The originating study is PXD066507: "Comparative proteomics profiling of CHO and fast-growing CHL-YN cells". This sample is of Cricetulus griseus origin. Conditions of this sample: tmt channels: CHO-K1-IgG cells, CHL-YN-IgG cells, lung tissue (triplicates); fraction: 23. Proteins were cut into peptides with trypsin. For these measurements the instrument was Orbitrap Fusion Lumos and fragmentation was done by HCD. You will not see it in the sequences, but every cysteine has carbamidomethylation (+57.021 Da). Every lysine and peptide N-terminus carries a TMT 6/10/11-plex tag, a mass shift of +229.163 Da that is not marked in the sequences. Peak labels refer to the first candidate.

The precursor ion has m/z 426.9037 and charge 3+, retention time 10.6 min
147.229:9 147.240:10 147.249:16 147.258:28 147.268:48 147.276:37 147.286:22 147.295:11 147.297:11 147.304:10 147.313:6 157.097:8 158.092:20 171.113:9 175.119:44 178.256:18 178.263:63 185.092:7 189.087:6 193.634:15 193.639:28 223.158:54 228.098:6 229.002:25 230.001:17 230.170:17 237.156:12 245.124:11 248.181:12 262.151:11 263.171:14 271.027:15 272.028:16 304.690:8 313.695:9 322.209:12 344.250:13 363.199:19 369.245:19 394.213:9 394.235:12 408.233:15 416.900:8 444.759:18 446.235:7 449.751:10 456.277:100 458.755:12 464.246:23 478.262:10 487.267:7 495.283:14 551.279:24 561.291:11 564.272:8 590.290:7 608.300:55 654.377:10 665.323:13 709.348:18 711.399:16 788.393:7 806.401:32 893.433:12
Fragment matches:
  175.12 y1 +R
  262.15 y2 +S
  363.20 y3 +T
  464.25 y4 +T
  551.28 y5 +S
  608.30 y6 +G
  709.35 y7 +T
  806.40 y8 +P
  893.43 y9 +S
  193.64 b1(2+) +R
  237.16 b2(2+) +S
  408.23 b6(2+)
  458.76 b7(2+) +T
  158.09 y1-17
  245.12 y2-17
  446.24 y4-18
  590.29 y6-18
  788.39 y8-18
  456.28 b2-17
  654.38 b4-17
  711.40 b5-17
  449.75 b7-18(2+)
  157.10 int. SP-28
  185.09 int. SP
  189.09 int. ST
  230.17 tag ion
Best match: RSPTGSTTSR
Certainty: 99%
PTMs: only the fixed ones | Calculated monoisotopic mass: 1277.6891 Da | Precursor error: +0.2 ppm | Intensity explained: 45% | Backbone bonds with an ion: 9 of 9 | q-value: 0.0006 | Measured neutral mass: 1277.689 Da | Order not fixed by the main ion series: none